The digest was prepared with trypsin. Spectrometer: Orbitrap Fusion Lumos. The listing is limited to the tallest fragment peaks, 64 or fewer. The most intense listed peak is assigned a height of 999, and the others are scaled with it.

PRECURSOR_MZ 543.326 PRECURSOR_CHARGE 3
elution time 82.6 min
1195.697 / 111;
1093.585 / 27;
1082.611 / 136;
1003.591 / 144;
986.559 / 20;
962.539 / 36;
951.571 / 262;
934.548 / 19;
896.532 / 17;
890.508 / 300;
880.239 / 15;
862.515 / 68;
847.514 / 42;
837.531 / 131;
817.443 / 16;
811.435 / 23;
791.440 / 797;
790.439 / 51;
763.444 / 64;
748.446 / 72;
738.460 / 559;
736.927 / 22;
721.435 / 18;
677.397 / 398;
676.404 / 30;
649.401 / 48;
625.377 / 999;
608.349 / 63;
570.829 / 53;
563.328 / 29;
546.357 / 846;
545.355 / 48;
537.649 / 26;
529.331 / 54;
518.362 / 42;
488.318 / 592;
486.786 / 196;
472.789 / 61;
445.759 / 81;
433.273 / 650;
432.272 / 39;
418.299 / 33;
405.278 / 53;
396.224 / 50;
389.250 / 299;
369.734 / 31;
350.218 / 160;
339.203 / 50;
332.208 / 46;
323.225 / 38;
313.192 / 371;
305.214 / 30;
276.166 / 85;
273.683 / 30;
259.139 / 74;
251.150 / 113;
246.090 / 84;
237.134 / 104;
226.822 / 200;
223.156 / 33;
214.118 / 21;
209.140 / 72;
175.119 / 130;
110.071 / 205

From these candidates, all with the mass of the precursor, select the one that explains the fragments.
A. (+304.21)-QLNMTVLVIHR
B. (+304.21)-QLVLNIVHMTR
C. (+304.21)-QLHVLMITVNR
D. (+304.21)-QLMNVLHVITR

D
Per candidate, the matched b and y ions number 7 for A, 6 for B, 5 for C and 19 for D.

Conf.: 0.99
Identified fragments: [(625.38, "y5"), (546.36, "b2"), (791.44, "b4"), (433.27, "b1"), (488.32, "y4"), (738.46, "y6"), (677.40, "b3"), (313.19, "y5^2"), (890.51, "b5"), (389.25, "y3"), (951.57, "y8"), (110.07, "imm. H"), (350.22, "int VLH"), (1003.59, "b6"), (1082.61, "y9"), (837.53, "y7"), (175.12, "y1"), (251.15, "int LH"), (1195.70, "y10"), (237.13, "int HV"), (276.17, "y2"), (246.09, "int MN"), (259.14, "y2-NH3"), (209.14, "int HV-CO"), (862.52, "a5"), (763.44, "a4"), (608.35, "y5-NH3"), (529.33, "b2-NH3"), (570.83, "b7^2"), (405.28, "a1"), (649.40, "a3"), (518.36, "a2"), (223.16, "int LH-CO"), (369.73, "y6^2"), (305.21, "tag ion"), (537.65, "precursor-NH3^3"), (214.12, "int NV"), (986.56, "b6-NH3"), (934.55, "y8-NH3"), (721.44, "y6-NH3")]